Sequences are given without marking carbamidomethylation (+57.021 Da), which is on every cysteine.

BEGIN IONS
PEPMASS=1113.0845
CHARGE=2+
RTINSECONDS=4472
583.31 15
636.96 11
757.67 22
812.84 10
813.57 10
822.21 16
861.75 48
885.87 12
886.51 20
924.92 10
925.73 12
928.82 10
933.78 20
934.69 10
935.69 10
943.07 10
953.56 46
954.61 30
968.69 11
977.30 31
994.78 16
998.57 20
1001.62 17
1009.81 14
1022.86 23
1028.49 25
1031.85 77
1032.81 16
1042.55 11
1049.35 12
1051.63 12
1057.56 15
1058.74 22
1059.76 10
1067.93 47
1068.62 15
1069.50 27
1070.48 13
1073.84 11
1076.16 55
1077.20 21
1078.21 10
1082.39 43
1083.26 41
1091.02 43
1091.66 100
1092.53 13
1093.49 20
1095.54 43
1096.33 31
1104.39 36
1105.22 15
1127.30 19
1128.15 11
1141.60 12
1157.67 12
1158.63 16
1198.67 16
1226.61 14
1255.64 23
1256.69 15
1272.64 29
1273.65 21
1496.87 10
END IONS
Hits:
#1 TTTAEREIVRDIKEKLCY, 0.99
Calculated mass: 2224.1522 Da
Precursor error: +1.0 ppm
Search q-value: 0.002
Measured neutral mass: 2224.154 Da
Peak assignments: 583.31 y4, 953.56 y7, 1068.62 y8, 861.75 y13++, 1001.62 b9, 1157.67 b10, 1272.64 b11, 1255.64 b11-NH3, 1496.87 b13-NH3, 1104.39 precursor-H2O++, 954.61 y7 isotope, 1256.69 b11-NH3 isotope, 1273.65 b11 isotope

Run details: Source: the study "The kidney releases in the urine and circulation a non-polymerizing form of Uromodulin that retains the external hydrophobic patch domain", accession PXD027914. Sample organism: Homo sapiens. Recorded for this sample: method: Orbitrap Fusion Lumos, chymotrypsin digest, CID. Proteolysis: chymotrypsin. Precursor fragmentation: CID. The fragment scans are low resolution (about ±0.5 m/z).